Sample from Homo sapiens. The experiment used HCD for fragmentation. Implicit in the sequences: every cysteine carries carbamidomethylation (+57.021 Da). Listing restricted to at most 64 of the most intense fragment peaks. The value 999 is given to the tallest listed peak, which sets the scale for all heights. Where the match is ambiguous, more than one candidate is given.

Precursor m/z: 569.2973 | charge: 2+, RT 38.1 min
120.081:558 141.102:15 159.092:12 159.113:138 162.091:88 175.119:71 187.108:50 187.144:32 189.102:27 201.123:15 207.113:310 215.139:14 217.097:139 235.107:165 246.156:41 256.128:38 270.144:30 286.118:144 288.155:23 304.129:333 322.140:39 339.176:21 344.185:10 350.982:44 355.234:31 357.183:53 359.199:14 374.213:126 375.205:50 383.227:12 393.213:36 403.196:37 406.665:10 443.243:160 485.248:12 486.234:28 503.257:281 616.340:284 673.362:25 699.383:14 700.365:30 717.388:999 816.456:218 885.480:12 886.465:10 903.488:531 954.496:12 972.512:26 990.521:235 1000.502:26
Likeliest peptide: FSSVTLEQAR
Confidence in the match: 99%
Mods: none
Formula: C49H80N14O17
Calculated monoisotopic mass: 1136.5826 Da
Precursor error: -2.2 ppm
Intensity explained: 88%
Residues whose order the peaks leave open: none
Peak assignments: y1 at 175.119, y2 at 246.156, y3 at 374.213, y4 at 503.257, y5 at 616.340, y6 at 717.388, y6(2+) at 359.199, y7 at 816.456, y8 at 903.488, y9 at 990.521, b2 at 235.107, b3 at 322.140, y4-H2O at 485.248, y4-NH3 at 486.234, y6-H2O at 699.383, y6-NH3 at 700.365, y8-H2O at 885.480, y8-NH3 at 886.465, y8-H2O(2+) at 443.243, y9-H2O at 972.512, b2-H2O at 217.097, b3-H2O at 304.129, b4-H2O at 403.196, a2 at 207.113, internal SV-CO at 159.113, internal SV at 187.108, internal TL-CO at 187.144, internal VT at 201.123, internal TL at 215.139, internal SVT-H2O at 270.144, internal SVT at 288.155, imm(F) at 120.081